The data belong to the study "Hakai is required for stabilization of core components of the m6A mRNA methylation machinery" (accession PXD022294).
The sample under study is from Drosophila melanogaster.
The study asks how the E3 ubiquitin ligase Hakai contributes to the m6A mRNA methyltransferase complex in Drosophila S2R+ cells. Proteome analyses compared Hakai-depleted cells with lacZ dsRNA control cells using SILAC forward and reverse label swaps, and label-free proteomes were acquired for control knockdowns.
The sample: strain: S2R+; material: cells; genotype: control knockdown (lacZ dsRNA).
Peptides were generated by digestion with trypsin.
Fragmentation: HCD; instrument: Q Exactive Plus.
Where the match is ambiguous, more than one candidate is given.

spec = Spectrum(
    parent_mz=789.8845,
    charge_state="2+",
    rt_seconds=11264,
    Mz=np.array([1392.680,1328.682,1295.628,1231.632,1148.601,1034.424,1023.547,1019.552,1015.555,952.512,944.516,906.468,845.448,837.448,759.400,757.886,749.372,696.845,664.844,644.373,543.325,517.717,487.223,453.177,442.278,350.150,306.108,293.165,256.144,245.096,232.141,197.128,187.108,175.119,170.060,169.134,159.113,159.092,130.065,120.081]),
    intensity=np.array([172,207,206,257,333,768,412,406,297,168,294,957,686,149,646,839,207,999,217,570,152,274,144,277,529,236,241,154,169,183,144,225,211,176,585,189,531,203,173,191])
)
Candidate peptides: {"WPM[Oxidation]ELFDTTPLGR": 0.99}
Modifications: oxidation on M3
Calculated mass: 1577.7548 Da
Precursor mass error: -0.2 ppm
Intensity explained: 56%
Bonds covered: 11 of 12
Order not shown by the fragments: P10-L11
Interpreted peaks: imm(F) at 120.081; imm(W) at 159.092; y1 at 175.119; y2 at 232.141; int. PM[Oxidation] at 245.096; a2 at 256.144; y4 at 442.278; int. PM[Oxidation]EL at 487.223; y5 at 543.325; y6 at 644.373; y12-CH4SO 2+ at 664.844; y12 2+ at 696.845; precursor-CH4SO 2+ at 757.886; y7 at 759.400; y8 at 906.468; y9 at 1019.552; y10 at 1148.601; y11-CH4SO at 1231.632; y11 at 1295.628; y12-CH4SO at 1328.682; y12 at 1392.680